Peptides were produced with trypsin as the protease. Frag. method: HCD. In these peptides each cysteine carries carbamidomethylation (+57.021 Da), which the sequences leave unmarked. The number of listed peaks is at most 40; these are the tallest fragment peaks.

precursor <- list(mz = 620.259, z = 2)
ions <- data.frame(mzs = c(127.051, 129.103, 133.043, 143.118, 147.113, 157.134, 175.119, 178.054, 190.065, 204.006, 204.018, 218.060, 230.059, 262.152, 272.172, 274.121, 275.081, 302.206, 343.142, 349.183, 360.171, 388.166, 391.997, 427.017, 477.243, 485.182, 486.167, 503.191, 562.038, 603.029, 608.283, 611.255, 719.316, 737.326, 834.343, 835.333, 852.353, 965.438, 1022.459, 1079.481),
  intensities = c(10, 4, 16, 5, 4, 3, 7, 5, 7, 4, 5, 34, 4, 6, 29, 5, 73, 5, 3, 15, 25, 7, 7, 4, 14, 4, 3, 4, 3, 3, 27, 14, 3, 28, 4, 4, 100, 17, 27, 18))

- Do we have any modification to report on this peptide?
  No, nothing to report.

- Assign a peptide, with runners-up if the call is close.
  - CGGIDEMQSSR: firm, 99%

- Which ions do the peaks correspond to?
  a1 133.043
y1 175.119
a2 190.065
b2 218.060
y2 262.152
b3 275.081
y3 349.183
a4 360.171
b4 388.166
y4 477.243
b5-18 485.182
b5 503.191
y5 608.283
precursor-18^2+ 611.255
y6-18 719.316
y6 737.326
y7-18 834.343
y7-17 835.333
y7 852.353
y8 965.438
y9 1022.459
y10 1079.481

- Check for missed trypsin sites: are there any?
  Missed cleavages: none.

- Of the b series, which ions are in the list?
  b2, b3, b4 and b5.

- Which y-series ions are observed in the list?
  y1, y2, y3, y4, y5, y6, y7, y8, y9 and y10.

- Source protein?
  Zinc finger protein 148 (ZNF148, Q9UQR1), residues 14 to 24.